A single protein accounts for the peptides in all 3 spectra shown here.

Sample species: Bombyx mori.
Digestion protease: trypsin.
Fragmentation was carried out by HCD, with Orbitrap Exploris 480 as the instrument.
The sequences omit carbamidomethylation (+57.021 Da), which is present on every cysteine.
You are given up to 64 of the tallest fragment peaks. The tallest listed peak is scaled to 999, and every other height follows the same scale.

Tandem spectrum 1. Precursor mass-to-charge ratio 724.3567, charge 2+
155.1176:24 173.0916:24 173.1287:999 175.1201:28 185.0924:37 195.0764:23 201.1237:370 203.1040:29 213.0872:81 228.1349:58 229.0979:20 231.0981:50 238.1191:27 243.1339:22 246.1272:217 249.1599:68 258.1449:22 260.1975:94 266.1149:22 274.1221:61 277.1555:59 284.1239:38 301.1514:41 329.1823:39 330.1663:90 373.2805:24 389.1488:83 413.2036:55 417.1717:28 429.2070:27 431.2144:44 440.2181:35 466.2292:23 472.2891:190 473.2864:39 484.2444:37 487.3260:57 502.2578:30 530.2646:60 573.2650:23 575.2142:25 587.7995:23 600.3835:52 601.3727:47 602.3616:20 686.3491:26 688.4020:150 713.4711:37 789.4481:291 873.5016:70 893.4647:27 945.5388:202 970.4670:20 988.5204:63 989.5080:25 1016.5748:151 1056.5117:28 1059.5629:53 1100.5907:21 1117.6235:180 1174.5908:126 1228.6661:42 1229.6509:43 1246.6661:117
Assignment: CLDADCLKPISR
Confidence: secure
Ions assigned:
175.1201  y1
246.1272  a2
274.1221  b2
389.1488  b3
472.2891  y4
575.2142  b5
587.7995  y10++
600.3835  y5
713.4711  y6
873.5016  y7
988.5204  y8
1059.5629  y9
1174.5908  y10

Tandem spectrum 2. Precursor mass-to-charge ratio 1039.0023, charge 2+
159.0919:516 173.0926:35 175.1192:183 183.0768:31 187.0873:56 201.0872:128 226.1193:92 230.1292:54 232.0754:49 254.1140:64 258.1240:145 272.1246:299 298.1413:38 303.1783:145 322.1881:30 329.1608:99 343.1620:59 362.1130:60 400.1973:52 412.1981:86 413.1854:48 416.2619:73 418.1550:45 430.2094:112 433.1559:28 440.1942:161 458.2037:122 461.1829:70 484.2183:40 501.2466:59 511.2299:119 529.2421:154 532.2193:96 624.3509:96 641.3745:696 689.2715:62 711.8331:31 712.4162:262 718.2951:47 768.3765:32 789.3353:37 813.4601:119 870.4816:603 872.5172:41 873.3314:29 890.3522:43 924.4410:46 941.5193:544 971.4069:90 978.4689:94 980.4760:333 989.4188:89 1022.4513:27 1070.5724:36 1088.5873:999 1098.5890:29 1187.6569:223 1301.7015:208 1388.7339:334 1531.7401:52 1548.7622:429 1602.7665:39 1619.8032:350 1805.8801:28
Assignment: EAAWACSNVFAGTAPQIQR
Confidence: secure
Ions assigned:
159.0919  imm(W)
173.0926  a2
175.1192  y1
183.0768  b2-H2O
201.0872  b2
226.1193  int(PQ)
230.1292  int(AW-CO)
232.0754  int(AC)
254.1140  b3-H2O
258.1240  int(AW)
272.1246  b3
303.1783  y2
329.1608  int(AAW)
362.1130  int(CSN)
400.1973  int(AAWA)
416.2619  y3
418.1550  int(WAC)
430.2094  a4
440.1942  b4-H2O
458.2037  b4
461.1829  int(CSNV)
501.2466  a5
511.2299  b5-H2O
529.2421  b5
624.3509  y5-NH3
641.3745  y5
689.2715  b6
712.4162  y6
813.4601  y7
870.4816  y8
890.3522  b8
941.5193  y9
971.4069  b9-H2O
989.4188  b9
1070.5724  y10-H2O
1088.5873  y10
1187.6569  y11
1301.7015  y12
1388.7339  y13
1531.7401  y14-NH3
1548.7622  y14
1602.7665  y15-NH3
1619.8032  y15
1805.8801  y16

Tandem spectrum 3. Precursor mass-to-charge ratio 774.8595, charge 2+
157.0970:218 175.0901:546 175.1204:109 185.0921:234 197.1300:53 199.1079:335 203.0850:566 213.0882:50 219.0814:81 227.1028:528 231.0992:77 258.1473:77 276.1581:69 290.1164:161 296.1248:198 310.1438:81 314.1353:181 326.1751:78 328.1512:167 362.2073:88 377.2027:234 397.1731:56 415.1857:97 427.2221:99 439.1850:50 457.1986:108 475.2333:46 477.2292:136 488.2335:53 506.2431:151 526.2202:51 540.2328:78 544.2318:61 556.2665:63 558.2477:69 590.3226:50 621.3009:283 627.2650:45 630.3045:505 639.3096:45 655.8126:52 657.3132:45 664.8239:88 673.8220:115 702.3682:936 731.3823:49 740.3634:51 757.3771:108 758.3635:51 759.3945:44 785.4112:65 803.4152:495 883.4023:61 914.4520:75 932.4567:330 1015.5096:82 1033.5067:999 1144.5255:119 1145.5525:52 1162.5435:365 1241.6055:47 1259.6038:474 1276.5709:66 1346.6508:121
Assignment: AMSPETETPVETEK
Confidence: secure
Ions assigned:
157.0970  int(SP-CO)
175.0901  a2
185.0921  int(SP)
197.1300  int(PV)
199.1079  int(TP)
203.0850  b2
213.0882  int(ET-H2O)
219.0814  int(MS)
227.1028  int(PE)
231.0992  int(ET)
258.1473  y2-H2O
276.1581  y2
290.1164  b3
296.1248  int(SPE-H2O)
314.1353  int(SPE)
328.1512  int(PET)
377.2027  y3
415.1857  int(SPET)
427.2221  int(ETPV)
488.2335  y4-H2O
506.2431  y4
621.3009  y11-H2O++
630.3045  y11++
664.8239  y12-H2O++
673.8220  y12++
702.3682  y6
785.4112  y7-H2O
803.4152  y7
914.4520  y8-H2O
932.4567  y8
1033.5067  y9
1144.5255  y10-H2O
1162.5435  y10
1241.6055  y11-H2O
1259.6038  y11
1346.6508  y12

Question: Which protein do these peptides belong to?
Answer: Importin subunit alpha (101747136, A0A8R1WMV6).

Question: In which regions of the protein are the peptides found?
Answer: AMSPETETPVETEK (46-59), CLDADCLKPISR (312-323), EAAWACSNVFAGTAPQIQR (334-352).

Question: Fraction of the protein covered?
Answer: 45 of 504 residues, which is 9%.